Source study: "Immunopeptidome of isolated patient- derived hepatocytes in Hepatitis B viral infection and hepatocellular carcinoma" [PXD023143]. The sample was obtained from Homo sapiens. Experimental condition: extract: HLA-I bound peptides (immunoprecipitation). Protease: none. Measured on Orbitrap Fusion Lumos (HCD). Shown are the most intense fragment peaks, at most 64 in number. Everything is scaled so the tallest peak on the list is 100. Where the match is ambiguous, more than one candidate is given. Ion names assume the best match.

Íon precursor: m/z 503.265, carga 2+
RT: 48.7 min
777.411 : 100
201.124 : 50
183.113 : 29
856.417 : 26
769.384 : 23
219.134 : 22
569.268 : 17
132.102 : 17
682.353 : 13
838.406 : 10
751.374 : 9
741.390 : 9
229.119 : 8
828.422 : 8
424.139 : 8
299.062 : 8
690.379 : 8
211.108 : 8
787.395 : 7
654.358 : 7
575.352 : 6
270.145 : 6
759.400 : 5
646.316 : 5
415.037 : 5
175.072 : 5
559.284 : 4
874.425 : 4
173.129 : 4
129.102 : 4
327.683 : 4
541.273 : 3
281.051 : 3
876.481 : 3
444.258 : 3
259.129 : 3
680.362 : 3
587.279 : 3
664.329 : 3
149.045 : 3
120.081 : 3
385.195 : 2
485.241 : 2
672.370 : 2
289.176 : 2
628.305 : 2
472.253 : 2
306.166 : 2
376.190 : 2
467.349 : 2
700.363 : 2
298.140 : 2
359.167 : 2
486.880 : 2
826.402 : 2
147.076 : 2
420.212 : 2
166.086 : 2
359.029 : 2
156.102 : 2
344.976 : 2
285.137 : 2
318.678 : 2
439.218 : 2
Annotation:
| m/z | ion |
|---|---|
| 132.10 | y1 |
| 219.13 | y2 |
| 306.17 | y3 |
| 575.35 | y5 |
| 690.38 | y6 |
| 777.41 | y7 |
| 876.48 | y8 |
| 229.12 | b2 |
| 587.28 | b5 |
| 700.36 | b6 |
| 787.40 | b7 |
| 874.43 | b8 |
| 672.37 | y6-H2O |
| 759.40 | y7-H2O |
| 211.11 | b2-H2O |
| 298.14 | b3-H2O |
| 569.27 | b5-H2O |
| 285.14 | b5-H2O²⁺ |
| 682.35 | b6-H2O |
| 769.38 | b7-H2O |
| 385.20 | b7-H2O²⁺ |
| 856.42 | b8-H2O |
| 201.12 | a2 |
| 559.28 | a5 |
| 147.08 | int(SS-CO) |
| 175.07 | int(SS) |
| 359.17 | int(SDR) |
| 444.26 | int(RISS) |
| 472.25 | int(SDRI) |
Top candidate: EVSDRISSL, confident, 99%
Modifications: none; Theoretical neutral mass: 1004.5138 Da; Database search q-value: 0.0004; Measured neutral mass: 1004.515 Da; Stretches of unproven order: none